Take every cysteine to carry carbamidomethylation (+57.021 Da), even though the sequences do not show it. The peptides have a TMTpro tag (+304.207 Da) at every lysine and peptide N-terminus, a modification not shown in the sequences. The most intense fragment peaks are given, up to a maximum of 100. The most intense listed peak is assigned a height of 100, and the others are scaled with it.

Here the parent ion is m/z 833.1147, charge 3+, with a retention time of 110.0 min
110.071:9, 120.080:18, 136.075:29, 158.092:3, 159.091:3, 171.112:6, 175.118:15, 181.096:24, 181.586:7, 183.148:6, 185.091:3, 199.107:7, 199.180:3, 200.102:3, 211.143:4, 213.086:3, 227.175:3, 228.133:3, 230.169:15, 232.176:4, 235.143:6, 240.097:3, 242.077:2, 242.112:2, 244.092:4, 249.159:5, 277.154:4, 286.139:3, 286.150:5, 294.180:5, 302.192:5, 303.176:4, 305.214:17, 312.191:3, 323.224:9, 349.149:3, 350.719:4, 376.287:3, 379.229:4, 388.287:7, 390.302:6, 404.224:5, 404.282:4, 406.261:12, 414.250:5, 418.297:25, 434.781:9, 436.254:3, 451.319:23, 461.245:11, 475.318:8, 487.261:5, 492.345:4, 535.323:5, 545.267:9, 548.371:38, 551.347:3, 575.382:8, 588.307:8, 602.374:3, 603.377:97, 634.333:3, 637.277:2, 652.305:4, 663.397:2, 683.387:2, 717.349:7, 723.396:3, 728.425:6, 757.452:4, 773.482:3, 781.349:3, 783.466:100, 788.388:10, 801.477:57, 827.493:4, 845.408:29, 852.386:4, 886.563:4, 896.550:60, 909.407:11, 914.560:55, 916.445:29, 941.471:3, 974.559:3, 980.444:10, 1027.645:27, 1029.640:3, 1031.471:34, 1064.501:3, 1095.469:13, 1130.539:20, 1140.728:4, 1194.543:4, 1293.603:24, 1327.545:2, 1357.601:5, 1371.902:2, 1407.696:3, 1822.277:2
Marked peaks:
Imm-Y: 136.075
y1-NH3: 158.092
int. PT-CO: 171.112
y1: 175.118
int. PT-H2O: 181.096
int. PT: 199.107
int. LL-CO: 199.180
int. AGA: 200.102
int. LL: 227.175
int. DAG: 244.092
int. LY-CO: 249.159
int. LY: 277.154
int. VDA: 286.139
y2-NH3: 286.150
int. PTL-H2O: 294.180
y2: 303.176
whole tag: 305.214
int. PTL: 312.191
a1: 390.302
y3: 404.224
b1: 418.297
b2: 475.318
y4-CH4SO: 487.261
a3: 575.382
y5-CH4SO: 588.307
b3: 603.377
y5: 652.305
y6-CH4SO: 717.349
a5: 773.482
y6: 781.349
b5-H2O: 783.466
y7-CH4SO: 788.388
b5: 801.477
y8-CH4SO: 845.408
y7: 852.386
a6: 886.563
b6-H2O: 896.550
y8: 909.407
b6: 914.560
y9-CH4SO: 916.445
y9: 980.444
b7: 1027.645
y10-CH4SO: 1031.471
y10: 1095.469
y11-CH4SO: 1130.539
b8: 1140.728
y11: 1194.543
y12-CH4SO: 1293.603
y12: 1357.601
Interpretation: IGQPTLLLYVDAGAETM[+15.9949]TQR
Assignment confidence: 0.99
Also possible: -
Mods: oxidation on M17
Elemental formula: C103[13C]7H182N26[15N]2O35S
Theoretical neutral mass: 2496.3219 Da
Matched intensity: 73%
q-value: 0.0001
Protein match: Adenylate kinase isoenzyme 1 (Ak1, Q9R0Y5)
Species: Mus musculus
Measured neutral mass: 2496.322 Da

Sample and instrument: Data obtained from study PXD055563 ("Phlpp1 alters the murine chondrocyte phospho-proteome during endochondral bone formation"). The sample was prepared from Mus musculus. Recorded for this sample: material: chondrocytes; extract: total protein (unenriched); fraction: 11. Protein cleavage by trypsin. Measured on Orbitrap Fusion Lumos.